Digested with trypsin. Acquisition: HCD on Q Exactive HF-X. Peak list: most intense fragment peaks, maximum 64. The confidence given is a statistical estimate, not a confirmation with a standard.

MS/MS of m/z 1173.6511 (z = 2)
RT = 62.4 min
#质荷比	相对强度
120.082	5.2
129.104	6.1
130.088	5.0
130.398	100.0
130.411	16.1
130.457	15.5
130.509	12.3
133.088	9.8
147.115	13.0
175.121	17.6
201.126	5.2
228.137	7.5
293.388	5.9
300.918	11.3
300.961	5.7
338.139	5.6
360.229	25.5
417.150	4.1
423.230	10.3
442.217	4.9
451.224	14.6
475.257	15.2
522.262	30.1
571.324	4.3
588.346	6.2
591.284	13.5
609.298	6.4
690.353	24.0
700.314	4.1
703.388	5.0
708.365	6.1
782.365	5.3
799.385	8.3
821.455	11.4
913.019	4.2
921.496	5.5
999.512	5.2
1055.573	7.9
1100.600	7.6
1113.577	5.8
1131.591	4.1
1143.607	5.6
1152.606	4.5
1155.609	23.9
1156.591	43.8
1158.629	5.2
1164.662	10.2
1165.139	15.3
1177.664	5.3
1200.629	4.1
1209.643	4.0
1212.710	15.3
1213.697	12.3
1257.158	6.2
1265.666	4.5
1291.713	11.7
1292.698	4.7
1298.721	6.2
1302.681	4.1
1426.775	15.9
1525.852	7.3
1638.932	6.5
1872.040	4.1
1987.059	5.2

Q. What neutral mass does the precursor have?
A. Computed: 2345.288 Da. Method: (m/z − 1.00728) × 2.

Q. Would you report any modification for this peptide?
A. Yes, namely cyclisation to pyroglutamate on the N-terminus.

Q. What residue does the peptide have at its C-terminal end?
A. K, that is, lysine.

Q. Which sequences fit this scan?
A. (pyro)-QPEIASVIVGASRPEQLIDNVK
Assignment confidence: very high

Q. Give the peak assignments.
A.
ion	m/z
y1 +K	147.115
y3 +NV	360.229
y4 +D	475.257
y5 +I	588.346
y9	1055.573
y11 +SR	1298.721
y13 +GA	1426.775
y14 +V	1525.852
y15 +I	1638.932
y17(2+) +SV	913.019
b3 +(pyro)-QPE	338.139
b4 +I	451.224
b5 +A	522.262
b6 +S	609.298
b7 +V	708.365
b8 +I	821.455
b13	1291.713
b18	1872.040
b19 +D	1987.059
b21(2+) +NV	1100.600
y1-H2O	129.104
y1-NH3	130.088
y5-NH3	571.324
b6-H2O	591.284
b7-H2O	690.353
a4	423.230
precursor-H2O(2+)	1164.662
precursor-NH3(2+)	1165.139
int VGA	228.137

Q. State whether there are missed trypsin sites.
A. Count: 0.